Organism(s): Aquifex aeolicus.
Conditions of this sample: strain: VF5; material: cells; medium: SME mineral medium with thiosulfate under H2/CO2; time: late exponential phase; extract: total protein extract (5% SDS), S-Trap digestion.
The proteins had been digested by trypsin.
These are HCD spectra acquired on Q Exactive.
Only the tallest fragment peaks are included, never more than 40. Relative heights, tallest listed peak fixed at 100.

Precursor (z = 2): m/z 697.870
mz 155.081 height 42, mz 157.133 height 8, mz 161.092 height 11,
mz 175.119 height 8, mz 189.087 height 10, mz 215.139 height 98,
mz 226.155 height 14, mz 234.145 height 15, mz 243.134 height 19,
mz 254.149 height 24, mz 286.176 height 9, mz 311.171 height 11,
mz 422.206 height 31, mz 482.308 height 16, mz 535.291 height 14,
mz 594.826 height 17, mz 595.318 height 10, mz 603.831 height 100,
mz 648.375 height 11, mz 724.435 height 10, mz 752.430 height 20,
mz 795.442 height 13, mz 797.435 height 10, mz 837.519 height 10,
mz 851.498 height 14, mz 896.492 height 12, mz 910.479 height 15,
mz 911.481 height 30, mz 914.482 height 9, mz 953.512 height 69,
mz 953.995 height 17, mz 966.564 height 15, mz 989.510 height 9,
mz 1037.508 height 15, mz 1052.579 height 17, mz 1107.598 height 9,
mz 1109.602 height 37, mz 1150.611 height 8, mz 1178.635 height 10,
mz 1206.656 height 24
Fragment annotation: [(155.081, "PG internal"), (161.092, "a(2)"), (189.087, "b(2)"), (234.145, "y(2)"), (254.149, "PGV internal"), (311.171, "PGVG internal"), (422.206, "y(4)"), (535.291, "y(5)"), (594.826, "y(12)-H2O++"), (595.318, "y(12)-NH3++"), (603.831, "y(12)++"), (648.375, "y(6)"), (795.442, "y(7)"), (896.492, "y(8)"), (953.512, "y(9)"), (1052.579, "y(10)"), (1109.602, "y(11)"), (1206.656, "y(12)")]
Proposed peptide: STPGVGTFLIGMSK 99%
Modifications: none
Calculated mass: 1393.7275 Da
Bonds covered: 10 of 13
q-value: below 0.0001
From protein: NADP-dependent oxidoreductase domain-containing protein (aq_323, O66660)
Residues: 297-310
Species: Aquifex aeolicus
Neutral mass: 1393.725 Da
Order taken from the database: S1-T2, G11-M12, S13-K14